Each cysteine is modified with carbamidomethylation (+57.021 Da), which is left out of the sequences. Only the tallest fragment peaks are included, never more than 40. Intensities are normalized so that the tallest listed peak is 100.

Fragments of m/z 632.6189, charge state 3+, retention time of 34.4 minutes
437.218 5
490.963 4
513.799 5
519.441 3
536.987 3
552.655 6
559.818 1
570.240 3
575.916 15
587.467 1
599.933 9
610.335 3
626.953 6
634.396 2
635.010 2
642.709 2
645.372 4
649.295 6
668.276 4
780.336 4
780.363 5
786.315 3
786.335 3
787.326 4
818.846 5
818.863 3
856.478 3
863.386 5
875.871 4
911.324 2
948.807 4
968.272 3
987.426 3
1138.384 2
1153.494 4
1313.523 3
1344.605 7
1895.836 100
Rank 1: VAHEDPMY(+79.97)DIIRDNK
Est. probability: 0.90
Could also be: none
PTMs: phosphorylation on Y8
Formula: C78H123N22O29PS
Precursor error: +3.4 ppm
Matched intensity: 61%
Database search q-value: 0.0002
Protein: Retinitis pigmentosa 9 protein (RP9, Q8TA86)
Location: 135-149
Organism: Homo sapiens
Order not fixed by the main ion series: V1-A2, H3-E4, Y8-D9, I11-K15
Peak labels:
ion	m/z
b4	437.218
y13³⁺	575.916
parent-NH3³⁺	626.953
y5	645.372
b6	649.295
b7	780.336
y12-NH3²⁺	786.335
b9	1138.384
y10	1344.605
parent	1895.836

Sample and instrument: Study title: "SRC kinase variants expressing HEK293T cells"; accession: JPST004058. The sample was sourced from Homo sapiens. Experimental condition: strain: HEK293T; material: cell lysate; extract: TiO2 phosphopeptide enrichment. Enzyme: trypsin.